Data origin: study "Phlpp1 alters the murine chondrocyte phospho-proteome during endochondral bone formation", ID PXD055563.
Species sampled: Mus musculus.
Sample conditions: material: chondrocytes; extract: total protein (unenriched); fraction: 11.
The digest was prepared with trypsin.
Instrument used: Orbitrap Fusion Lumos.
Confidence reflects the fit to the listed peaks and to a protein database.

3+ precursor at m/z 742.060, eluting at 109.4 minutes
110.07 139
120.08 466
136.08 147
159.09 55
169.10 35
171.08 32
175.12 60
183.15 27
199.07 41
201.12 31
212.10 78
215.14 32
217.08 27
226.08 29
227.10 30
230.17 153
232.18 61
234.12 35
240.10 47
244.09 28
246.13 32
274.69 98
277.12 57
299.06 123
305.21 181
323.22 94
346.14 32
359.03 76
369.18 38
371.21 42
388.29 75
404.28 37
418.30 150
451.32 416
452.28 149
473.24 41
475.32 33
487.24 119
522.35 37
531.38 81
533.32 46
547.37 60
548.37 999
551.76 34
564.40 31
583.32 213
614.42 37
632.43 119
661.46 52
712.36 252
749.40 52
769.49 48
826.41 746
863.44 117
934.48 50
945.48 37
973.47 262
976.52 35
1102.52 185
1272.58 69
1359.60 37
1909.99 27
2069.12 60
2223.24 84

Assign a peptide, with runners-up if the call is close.
[TMTpro]-FMENFESTC[Carbamidomethyl]LIPK[TMTpro]
Match confidence: 0.99
Other contenders: n/a

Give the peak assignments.
y1: 451.32
y2: 548.37
y2²⁺: 274.69
y3: 661.46
b1: 452.28
b2: 583.32
b3: 712.36
b4: 826.41
b5: 973.47
b6: 1102.52
b8-H2O: 1272.58
a5: 945.48
int ES-H2O: 199.07
int ES: 217.08
int EN-H2O: 226.08
int EN: 244.09
int FE: 277.12
imm(F): 120.08
whole tag: 305.21

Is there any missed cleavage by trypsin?
None.

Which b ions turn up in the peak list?
b1, b2, b3, b4, b5 and b6.

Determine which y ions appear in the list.
y1, y2 and y3.

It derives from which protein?
Chondroitin sulfate synthase 3 (Chsy3, Q5DTK1), residues 639 to 651.